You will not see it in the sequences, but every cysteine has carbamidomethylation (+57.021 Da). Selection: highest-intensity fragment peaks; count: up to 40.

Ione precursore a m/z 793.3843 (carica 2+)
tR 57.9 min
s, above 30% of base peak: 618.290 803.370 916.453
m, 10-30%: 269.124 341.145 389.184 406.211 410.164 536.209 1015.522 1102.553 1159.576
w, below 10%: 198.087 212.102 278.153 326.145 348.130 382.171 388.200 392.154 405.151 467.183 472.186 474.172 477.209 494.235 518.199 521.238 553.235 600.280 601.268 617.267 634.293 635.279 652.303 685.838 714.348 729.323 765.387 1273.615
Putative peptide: GTGPNGSVIGQPDQMK
ID confidence: very strong
PTMs: none
Elemental formula: C65H108N20O24S
Calculated monoisotopic mass: 1584.7566 Da
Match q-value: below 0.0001
Protein's organism: Ruegeria pomeroyi
Neutral mass: 1584.754 Da
Residues whose order the peaks leave open: G1-T2, G10-Q11, M15-K16
Assigned peaks:
mz,ion
198.09,b3-18
212.10,internal PN
269.12,internal GPN
278.15,y2
326.15,internal GPNG
341.15,internal QPD
388.20,y3-18
389.18,y3-17
406.21,y3
410.16,b5-17
467.18,b6-17
472.19,internal PDQM
521.24,y4
553.24,b7-18
600.28,y5-18
601.27,y5-17
618.29,y5
652.30,b8-18
685.84,y13(2+)
714.35,y14(2+)
729.32,y6-17
765.39,b9-18
803.37,y7
916.45,y8
1015.52,y9
1102.55,y10
1159.58,y11
1273.62,y12

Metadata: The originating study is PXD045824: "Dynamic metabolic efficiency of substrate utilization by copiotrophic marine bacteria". Organisms in this study: Alteromonas macleodii and Ruegeria pomeroyi DSS-3. Experimental condition: strain: DSS-3; material: cells; medium: acetate. The protease here was trypsin. Measured on Orbitrap Fusion.